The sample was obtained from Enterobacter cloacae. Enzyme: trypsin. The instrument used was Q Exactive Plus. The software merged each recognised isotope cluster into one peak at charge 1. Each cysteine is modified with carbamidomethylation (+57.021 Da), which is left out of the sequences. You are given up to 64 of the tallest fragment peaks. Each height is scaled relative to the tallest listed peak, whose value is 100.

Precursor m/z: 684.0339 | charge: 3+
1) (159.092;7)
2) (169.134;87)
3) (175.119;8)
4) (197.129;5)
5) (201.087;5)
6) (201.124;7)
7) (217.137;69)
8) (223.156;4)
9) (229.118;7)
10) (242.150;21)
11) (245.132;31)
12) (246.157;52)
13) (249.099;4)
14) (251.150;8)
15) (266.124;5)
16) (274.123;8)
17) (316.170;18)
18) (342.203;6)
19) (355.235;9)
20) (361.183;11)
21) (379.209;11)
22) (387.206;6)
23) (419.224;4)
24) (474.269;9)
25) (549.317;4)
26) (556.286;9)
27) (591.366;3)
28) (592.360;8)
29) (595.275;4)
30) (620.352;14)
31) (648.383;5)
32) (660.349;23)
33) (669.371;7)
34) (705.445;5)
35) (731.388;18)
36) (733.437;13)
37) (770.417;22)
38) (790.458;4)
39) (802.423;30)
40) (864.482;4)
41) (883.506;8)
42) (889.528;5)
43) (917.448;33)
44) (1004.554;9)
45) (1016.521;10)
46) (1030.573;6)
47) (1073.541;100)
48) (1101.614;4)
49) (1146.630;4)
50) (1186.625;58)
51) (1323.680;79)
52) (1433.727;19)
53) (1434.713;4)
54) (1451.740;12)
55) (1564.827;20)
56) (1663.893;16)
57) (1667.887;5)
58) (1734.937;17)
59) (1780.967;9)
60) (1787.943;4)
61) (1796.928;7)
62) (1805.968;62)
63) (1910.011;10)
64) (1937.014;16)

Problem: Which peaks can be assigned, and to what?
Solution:
| m/z | ion |
|---|---|
| 175.119 | y1 +R |
| 246.157 | y2 +A |
| 361.183 | y3 +D |
| 474.269 | y4 +L |
| 660.349 | y5 +W |
| 731.388 | y6 +A |
| 802.423 | y7 +A |
| 917.448 | y8 +D |
| 1016.521 | y9 +V |
| 1073.541 | y10 +G |
| 1186.625 | y11 +L |
| 1323.680 | y12 +H |
| 1451.740 | y13 +Q |
| 1564.827 | y14 +L |
| 1663.893 | y15 +V |
| 1734.937 | y16 +A |
| 1805.968 | y17 +A |
| 1937.014 | y18 +M |
| 245.132 | b2 +LM |
| 316.170 | b3 +A |
| 387.206 | b4 +A |
| 864.482 | b8 |
| 1433.727 | y13-H2O |
| 1434.713 | y13-NH3 |
| 217.137 | a2 |
| 201.124 | internal-LD-CO |
| 223.156 | internal-HL-CO |
| 229.118 | internal-LD |
| 242.150 | internal-LQ |
| 251.150 | internal-HL |
| 266.124 | internal-QH |
| 274.123 | internal-MAA |
| 355.235 | internal-AAVL |
| 379.209 | internal-LQH |
| 159.092 | immonium W |

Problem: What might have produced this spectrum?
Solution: LMAAVLQHLGVDAAWLDAR (99%)

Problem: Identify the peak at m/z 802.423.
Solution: m/z 802.423 is y7: the last 7 residues (AAWLDAR), charge 1+.

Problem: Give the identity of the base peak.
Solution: The annotation at m/z 1073.541 is y10, which stands for the last 10 residues (GVDAAWLDAR), charge 1+.

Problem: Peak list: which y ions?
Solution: y1, y2, y3, y4, y5, y6, y7, y8, y9, y10, y11, y12, y13, y14, y15, y16, y17 and y18.

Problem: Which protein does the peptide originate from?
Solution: Bifunctional aspartokinase/homoserine dehydrogenase (HWQ14_05685, A0A7H8UEK3), residues 136 to 154 (not unique: other genes encoding it, 2).